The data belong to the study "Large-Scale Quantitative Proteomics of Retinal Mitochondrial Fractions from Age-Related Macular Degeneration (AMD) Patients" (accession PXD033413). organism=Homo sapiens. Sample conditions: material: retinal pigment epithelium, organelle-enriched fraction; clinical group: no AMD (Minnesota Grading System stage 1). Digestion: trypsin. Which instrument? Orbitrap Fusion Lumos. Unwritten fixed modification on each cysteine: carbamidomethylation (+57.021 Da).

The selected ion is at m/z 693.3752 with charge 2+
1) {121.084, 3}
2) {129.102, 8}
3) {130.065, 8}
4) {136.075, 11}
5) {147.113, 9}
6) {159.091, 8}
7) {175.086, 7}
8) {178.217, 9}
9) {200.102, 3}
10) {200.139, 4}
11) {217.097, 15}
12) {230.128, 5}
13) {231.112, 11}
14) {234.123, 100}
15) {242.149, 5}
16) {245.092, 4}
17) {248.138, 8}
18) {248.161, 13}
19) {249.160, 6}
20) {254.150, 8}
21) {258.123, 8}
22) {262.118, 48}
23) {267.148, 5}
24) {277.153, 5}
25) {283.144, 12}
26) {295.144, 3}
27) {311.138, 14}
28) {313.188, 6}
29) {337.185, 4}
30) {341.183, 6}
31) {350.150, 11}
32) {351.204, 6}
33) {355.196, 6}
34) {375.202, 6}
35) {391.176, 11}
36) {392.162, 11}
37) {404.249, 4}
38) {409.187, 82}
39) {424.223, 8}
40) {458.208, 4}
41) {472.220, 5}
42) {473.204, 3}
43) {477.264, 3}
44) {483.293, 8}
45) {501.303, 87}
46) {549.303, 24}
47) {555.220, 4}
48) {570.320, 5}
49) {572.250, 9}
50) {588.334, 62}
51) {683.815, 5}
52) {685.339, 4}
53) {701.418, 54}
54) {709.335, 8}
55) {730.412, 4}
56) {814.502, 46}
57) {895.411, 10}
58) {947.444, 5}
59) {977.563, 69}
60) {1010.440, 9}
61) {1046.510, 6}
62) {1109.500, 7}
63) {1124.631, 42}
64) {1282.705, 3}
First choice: NFFYIISPGVTK
Conf.: confident
Chemical formula: C68H100N14O17
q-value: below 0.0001
Observed mass: 1384.736 Da
Residues the ladder does not order: N1-F2, G9-V10
Explained peaks: 129.102 is y1-H2O, 136.075 is immonium Y, 147.113 is y1, 234.123 is a2, 245.092 is b2-NH3, 248.161 is y2, 249.160 is internal-YI-CO, 254.150 is internal-PGV, 262.118 is b2, 267.148 is internal-FF-CO, 277.153 is internal-YI, 283.144 is internal-FY-CO, 295.144 is internal-FF, 311.138 is internal-FY, 341.183 is internal-SPGV, 355.196 is internal-ISPG, 391.176 is b3-H2O, 392.162 is b3-NH3, 404.249 is y4, 409.187 is b3, 424.223 is internal-FYI, 458.208 is internal-FFY, 483.293 is y5-H2O, 501.303 is y5, 555.220 is b4-NH3, 570.320 is y6-H2O, 572.250 is b4, 588.334 is y6, 685.339 is b5, 701.418 is y7, 814.502 is y8, 977.563 is y9, 1124.631 is y10